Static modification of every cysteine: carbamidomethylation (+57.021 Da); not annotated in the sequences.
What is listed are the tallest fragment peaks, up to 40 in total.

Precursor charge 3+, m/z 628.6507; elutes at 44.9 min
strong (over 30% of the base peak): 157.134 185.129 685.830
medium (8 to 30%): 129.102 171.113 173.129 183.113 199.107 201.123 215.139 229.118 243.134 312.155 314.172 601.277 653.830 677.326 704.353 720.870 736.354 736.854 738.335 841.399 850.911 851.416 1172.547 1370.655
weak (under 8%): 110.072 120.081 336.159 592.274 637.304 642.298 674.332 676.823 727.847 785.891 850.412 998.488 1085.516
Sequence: ALEVTPTSSFLHHQM[+15.9949]GL
Posterior probability: 99%
Could also be: none
Modifications: oxidation on M15
Elemental formula: C83H130N22O26S
Error: +2.9 ppm
Intensity explained: 90%
Protein match: Interferon-induced protein with tetratricopeptide repeats 5 (IFIT5, Q13325)
Protein's organism: Homo sapiens
Stretches of unproven order: A1-L2, H13-Q14, M15-L17
Matched peaks: 110.072 = imm H, 120.081 = imm F, 157.134 = a2+, 171.113 = y2-H2O+, 173.129 = VT-CO internal, 183.113 = VT-H2O internal, 185.129 = b2+, 199.107 = TP internal, 201.123 = VT internal, 215.139 = LE-CO internal, 229.118 = EV internal, 243.134 = LE internal, 314.172 = b3+, 336.159 = y3+, 601.277 = y5+, 637.304 = y11++, 653.830 = y12-CH4SO++, 674.332 = y6-CH4SO+, 676.823 = y12-H2O++, 685.830 = y12++, 704.353 = y13-CH4SO++, 727.847 = y13-NH3++, 736.354 = y13++, 736.854 = y13++ M+1, 738.335 = y6+, 785.891 = y14++, 841.399 = y15-H2O++, 850.412 = y15++, 850.911 = y15++ M+1, 851.416 = y7+, 998.488 = y8+, 1085.516 = y9+, 1172.547 = y10+, 1370.655 = y12+

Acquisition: The sample material stems from Homo sapiens. Fragmentation = HCD.